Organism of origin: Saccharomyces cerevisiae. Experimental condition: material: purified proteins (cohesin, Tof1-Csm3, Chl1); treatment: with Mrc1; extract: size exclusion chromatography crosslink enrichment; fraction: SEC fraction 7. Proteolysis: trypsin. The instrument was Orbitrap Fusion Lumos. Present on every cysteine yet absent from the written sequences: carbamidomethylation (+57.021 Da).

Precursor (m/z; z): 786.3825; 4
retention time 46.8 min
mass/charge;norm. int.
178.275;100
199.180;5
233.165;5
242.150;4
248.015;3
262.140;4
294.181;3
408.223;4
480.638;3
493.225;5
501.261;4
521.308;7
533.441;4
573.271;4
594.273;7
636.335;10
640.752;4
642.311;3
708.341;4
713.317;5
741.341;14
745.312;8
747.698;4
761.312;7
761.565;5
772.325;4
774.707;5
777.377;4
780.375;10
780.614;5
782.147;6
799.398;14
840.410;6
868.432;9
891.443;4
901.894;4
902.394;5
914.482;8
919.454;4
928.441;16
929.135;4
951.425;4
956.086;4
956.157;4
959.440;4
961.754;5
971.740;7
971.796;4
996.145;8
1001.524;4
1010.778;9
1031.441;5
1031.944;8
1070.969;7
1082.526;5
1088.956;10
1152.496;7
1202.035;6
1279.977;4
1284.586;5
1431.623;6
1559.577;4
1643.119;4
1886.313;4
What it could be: no reliable match
Observed mass: 3141.501 Da